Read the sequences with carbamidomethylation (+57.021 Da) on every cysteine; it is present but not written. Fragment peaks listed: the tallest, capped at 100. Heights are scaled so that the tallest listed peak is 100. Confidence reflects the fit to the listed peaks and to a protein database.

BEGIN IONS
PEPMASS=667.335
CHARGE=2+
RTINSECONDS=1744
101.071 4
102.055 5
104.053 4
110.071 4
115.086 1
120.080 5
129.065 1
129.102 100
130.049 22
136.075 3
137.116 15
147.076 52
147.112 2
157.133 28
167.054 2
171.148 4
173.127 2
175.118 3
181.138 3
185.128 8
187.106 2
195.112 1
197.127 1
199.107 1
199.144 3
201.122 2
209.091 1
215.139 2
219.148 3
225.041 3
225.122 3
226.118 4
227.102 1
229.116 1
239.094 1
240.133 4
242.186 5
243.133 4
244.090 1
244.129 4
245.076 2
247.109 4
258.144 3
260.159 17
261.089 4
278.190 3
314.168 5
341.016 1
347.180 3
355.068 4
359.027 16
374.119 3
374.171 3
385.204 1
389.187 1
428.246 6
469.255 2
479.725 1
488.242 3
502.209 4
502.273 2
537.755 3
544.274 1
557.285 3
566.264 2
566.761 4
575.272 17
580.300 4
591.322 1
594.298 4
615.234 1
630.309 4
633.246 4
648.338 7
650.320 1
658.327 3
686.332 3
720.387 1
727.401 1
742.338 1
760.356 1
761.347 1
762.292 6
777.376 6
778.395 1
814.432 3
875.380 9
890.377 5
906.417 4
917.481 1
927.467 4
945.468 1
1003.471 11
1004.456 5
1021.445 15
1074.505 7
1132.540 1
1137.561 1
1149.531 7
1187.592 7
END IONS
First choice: ALKDEEKMELQ - very high
Calculated monoisotopic mass: 1332.6595 Da; Explained intensity: 50%; Protein match: Tropomyosin alpha-3 chain (TPM3, P06753); Position in protein: 135-145; Taxon: Homo sapiens
Assigned peaks:
* 147.076 = y1
* 260.159 = y2
* 648.338 = y5
* 777.376 = y6
* 389.187 = y6²⁺
* 906.417 = y7
* 1021.445 = y8
* 1149.531 = y9
* 575.272 = y9²⁺
* 185.128 = b2
* 428.246 = b4
* 557.285 = b5
* 686.332 = b6
* 814.432 = b7
* 945.468 = b8
* 1074.505 = b9
* 537.755 = b9²⁺
* 1187.592 = b10
* 594.298 = b10²⁺
* 129.065 = y1-H2O
* 130.049 = y1-NH3
* 243.133 = y2-NH3
* 760.356 = y6-NH3
* 566.264 = y9-H2O²⁺
* 566.761 = y9-NH3²⁺
* 927.467 = b8-H2O
* 157.133 = a2
* 658.327 = precursor-H2O²⁺
* 240.133 = internal-EK-H2O
* 242.186 = internal-LK
* 244.129 = internal-KD
* 245.076 = internal-DE
* 258.144 = internal-EK
* 261.089 = internal-ME
* 374.119 = internal-DEE
* 374.171 = internal-MEL
* 502.209 = internal-KDEE
* 101.071 = Q immonium
* 102.055 = E immonium
* 104.053 = M immonium

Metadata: The origin of the sample is Homo sapiens. Sample details: material: cell lysate; method: SILAC, Q Exactive; silac pair: MCF-10A vs MCF-7. Frag. method: HCD.